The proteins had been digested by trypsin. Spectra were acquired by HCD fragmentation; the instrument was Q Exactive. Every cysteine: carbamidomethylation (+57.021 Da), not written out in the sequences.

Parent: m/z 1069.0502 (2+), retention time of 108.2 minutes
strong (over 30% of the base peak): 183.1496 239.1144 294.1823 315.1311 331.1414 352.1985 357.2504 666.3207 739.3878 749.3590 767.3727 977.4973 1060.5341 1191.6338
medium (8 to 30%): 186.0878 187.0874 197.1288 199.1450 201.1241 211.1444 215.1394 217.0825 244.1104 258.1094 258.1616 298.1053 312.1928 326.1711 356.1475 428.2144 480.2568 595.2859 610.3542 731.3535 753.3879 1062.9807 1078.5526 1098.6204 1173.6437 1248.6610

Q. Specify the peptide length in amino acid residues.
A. 20 residues.

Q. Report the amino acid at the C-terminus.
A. A, that is, alanine.

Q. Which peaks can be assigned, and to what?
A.
239.1144 → b2+
352.1985 → b3+
480.2568 → b4+
595.2859 → b5+
666.3207 → b6+
767.3727 → b7+
977.4973 → b9+
1078.5526 → b10+
1191.6338 → b11+
1248.6610 → b12+
753.3879 → b14++
749.3590 → b7-H2O+
1060.5341 → precursor-NH3++
183.1496 → internal PL-CO
186.0878 → internal GQ
197.1288 → internal LT-H2O
201.1241 → internal IS
211.1444 → internal PL
215.1394 → internal LT
244.1104 → internal GW
258.1094 → internal QE
294.1823 → internal TPL-H2O
312.1928 → internal TPL
315.1311 → internal QDA
331.1414 → internal SGW
428.2144 → internal LQDA
610.3542 → internal PLTLGQ

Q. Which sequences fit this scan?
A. THLQDATPLTLGQEISGWVA
Estimated probability: 99%

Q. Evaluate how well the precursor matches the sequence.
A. m/z (calc) = 1069.0498; error = +0.3 ppm.